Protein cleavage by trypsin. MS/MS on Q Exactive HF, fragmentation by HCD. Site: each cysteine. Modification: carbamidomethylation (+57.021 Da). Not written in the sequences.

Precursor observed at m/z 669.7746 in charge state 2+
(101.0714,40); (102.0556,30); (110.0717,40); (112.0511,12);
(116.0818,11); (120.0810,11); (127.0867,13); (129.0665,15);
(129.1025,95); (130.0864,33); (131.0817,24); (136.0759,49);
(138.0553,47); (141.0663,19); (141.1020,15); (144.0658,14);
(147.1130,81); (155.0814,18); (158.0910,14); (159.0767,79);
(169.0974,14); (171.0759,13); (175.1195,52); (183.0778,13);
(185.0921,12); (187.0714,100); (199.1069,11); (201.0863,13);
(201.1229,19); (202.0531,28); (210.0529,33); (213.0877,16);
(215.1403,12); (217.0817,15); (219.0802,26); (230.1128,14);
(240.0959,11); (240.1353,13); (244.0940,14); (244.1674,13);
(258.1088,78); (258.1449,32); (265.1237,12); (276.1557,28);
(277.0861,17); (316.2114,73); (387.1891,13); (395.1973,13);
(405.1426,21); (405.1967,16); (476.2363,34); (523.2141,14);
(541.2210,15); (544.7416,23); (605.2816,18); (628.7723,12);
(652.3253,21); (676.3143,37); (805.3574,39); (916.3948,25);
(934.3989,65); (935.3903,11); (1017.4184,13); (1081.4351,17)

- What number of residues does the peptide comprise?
  Number of residues: 12.

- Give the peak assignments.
  y1+ (147.1130); y2+ (276.1557); y3+ (405.1967); y4+ (476.2363); y5+ (605.2816); y6+ (676.3143); y7+ (805.3574); y8+ (934.3989); y9+ (1081.4351); y9++ (541.2210); b2+ (187.0714); b3+ (258.1088); b4+ (405.1426); y1-H2O+ (129.1025); y1-NH3+ (130.0864); y2-H2O+ (258.1449); y3-H2O+ (387.1891); y8-H2O+ (916.3948); b3-H2O+ (240.0959); a2+ (159.0767); a3+ (230.1128); EA-H2O internal (183.0778); EA internal (201.0863); AM[Oxidation] internal (219.0802); M[Oxidation]E internal (277.0861); immonium E (102.0556)

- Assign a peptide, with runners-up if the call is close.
  DAAM[Oxidation]EEAEAEEK, secure